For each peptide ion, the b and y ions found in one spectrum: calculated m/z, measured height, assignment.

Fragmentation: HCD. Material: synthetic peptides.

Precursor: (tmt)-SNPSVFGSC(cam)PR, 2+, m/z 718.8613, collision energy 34
175.12 12 <y1>; 272.17 32 <y2>; 317.20 59 <b1>; 431.25 100 <b2>; 432.20 4 <y3>; 503.74 2 <y9++>; 519.23 5 <y4>; 528.30 6 <b3>; 576.26 19 <y5>; 615.33 25 <b4>
714.40 55 <b5>; 723.32 31 <y6>; 822.39 10 <y7>; 861.47 21 <b6>; 909.42 13 <y8>; 918.49 9 <b7>; 1005.52 16 <b8>; 1006.48 79 <y9>; 1120.52 22 <y10>; 1165.55 10 <b9>

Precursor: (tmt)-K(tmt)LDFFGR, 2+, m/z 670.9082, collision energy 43
175.12 67 <y1>; 232.14 19 <y2>; 379.21 13 <y3>; 481.81 3 <b4++>; 526.28 100 <y4>; 587.43 22 <b1>; 641.30 6 <y5>; 700.51 4 <b2>; 754.39 5 <y6>; 815.54 26 <b3>
962.61 2 <b4>

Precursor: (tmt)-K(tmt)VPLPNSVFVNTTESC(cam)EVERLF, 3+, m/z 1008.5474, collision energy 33
166.09 1 <y1>; 279.17 1 <y2>; 294.22 4 <b1++>; 343.75 19 <b2++>; 392.28 5 <b3++>; 435.27 12 <y3>; 448.82 62 <b4++>; 497.35 3 <b5++>; 554.37 30 <b6++>; 564.31 8 <y4>
587.43 16 <b1>; 597.88 100 <b7++>; 647.42 100 <b8++>; 663.38 8 <y5>; 686.50 27 <b2>; 720.95 99 <b9++>; 770.49 29 <b10++>; 783.55 1 <b3>; 792.43 4 <y6>; 827.51 15 <b11++>
878.03 5 <b12++>; 896.63 27 <b4>; 928.56 1 <b13++>; 952.46 6 <y7>; 993.08 2 <b14++>; 1036.59 1 <b15++>; 1039.49 17 <y8>; 1064.50 1 <y18++>; 1107.73 3 <b6>; 1168.53 11 <y9>
1194.76 4 <b7>; 1269.58 15 <y10>; 1293.83 5 <b8>; 1370.63 12 <y11>; 1440.90 3 <b9>; 1484.67 20 <y12>; 1539.97 2 <b10>; 1583.74 9 <y13>; 1730.81 7 <y14>

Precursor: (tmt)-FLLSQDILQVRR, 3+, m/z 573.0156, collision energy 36
175.12 44 <y1>; 279.68 5 <y4++>; 331.22 2 <y2>; 336.22 10 <y5++>; 377.24 17 <b1>; 392.76 100 <y6++>; 430.29 5 <y3>; 450.27 5 <y7++>; 490.32 32 <b2>; 557.82 5 <y9++>
558.35 10 <y4>; 603.41 34 <b3>; 614.36 5 <y10++>; 670.90 10 <y11++>; 671.43 12 <y5>; 690.44 12 <b4>; 771.96 12 <b11++>; 784.52 5 <y6>; 818.50 2 <b5>; 933.52 44 <b6>
1046.61 5 <b7>

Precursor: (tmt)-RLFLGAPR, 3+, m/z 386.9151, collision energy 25
175.12 4 <y1>; 193.64 5 <b1++>; 250.18 1 <b2++>; 257.16 1 <y5++>; 272.17 2 <y2>; 323.72 2 <b3++>; 343.21 1 <y3>; 387.24 100 <y7++>; 400.23 12 <y4>; 408.77 2 <b5++>
444.29 9 <b6++>; 513.31 3 <y5>; 660.38 1 <y6>

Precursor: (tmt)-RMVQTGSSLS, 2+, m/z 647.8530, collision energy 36
106.05 3 <y1>; 219.13 15 <y2>; 306.17 1 <y3>; 386.27 5 <b1>; 423.25 8 <b5++>; 451.76 15 <b6++>; 495.27 46 <b7++>; 517.31 4 <b2>; 538.79 100 <b8++>; 551.27 1 <y6>
595.33 26 <b9++>; 616.38 5 <b3>; 744.44 6 <b4>; 845.49 2 <b5>; 902.51 4 <b6>; 989.54 6 <b7>; 1076.57 15 <b8>

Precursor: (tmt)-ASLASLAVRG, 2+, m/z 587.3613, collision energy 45
232.14 15 <y2>; 301.21 24 <b1>; 331.21 7 <y3>; 388.24 32 <b2>; 402.25 9 <y4>; 501.32 33 <b3>; 515.33 8 <y5>; 572.36 50 <b4>; 602.36 8 <y6>; 659.39 100 <b5>
673.40 12 <y7>; 772.48 27 <b6>; 786.48 8 <y8>; 843.51 19 <b7>; 873.52 14 <y9>

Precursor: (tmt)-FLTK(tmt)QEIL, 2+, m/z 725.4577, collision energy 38
245.19 2 <y2>; 377.24 36 <b1>; 474.82 15 <b4++>; 490.32 17 <b2>; 538.85 21 <b5++>; 591.37 11 <b3>; 603.37 100 <b6++>; 659.91 30 <b7++>; 859.55 8 <y5>; 960.59 11 <y6>
1073.68 12 <y7>